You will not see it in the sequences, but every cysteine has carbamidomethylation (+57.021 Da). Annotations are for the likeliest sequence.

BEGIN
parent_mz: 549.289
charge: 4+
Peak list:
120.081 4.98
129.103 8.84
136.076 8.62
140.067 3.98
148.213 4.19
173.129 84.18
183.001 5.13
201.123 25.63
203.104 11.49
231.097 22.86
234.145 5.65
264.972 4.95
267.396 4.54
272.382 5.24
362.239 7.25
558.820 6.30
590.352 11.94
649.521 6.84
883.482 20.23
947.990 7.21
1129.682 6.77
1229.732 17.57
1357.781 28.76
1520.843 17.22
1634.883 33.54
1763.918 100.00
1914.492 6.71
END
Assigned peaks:
362.239 → y3
590.352 → y5
558.820 → y9^2+
1229.732 → y10
1357.781 → y11
1520.843 → y12
1634.883 → y13
1763.918 → y14
201.123 → b2
129.103 → y1-H2O
173.129 → a2
203.104 → internal-TE-CO
231.097 → internal-TE
136.076 → imm. Y
Putative peptide: SLTEENYQLRQELEVSKK (0.98)
Explained intensity: 82% | Bonds covered: 9 of 17 | Species: Trichoplusia ni | Neutral mass: 2193.127 Da | Order not shown by the fragments: S1-L2, T3-E4, R10-L13, E14-V15, S16-K18

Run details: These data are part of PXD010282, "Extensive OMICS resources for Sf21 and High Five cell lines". The study's record names Spodoptera frugiperda and Trichoplusia ni. Experimental condition: strain: High Five; material: cells; extract: tryptic peptides, high pH reversed-phase prefractionated; method: MaxQuant Andromeda peak list, HCD FTMS. Proteins were proteolysed with trypsin. These are deconvoluted peaks, so an ion of higher charge, the precursor included, can appear at its 1+ m/z.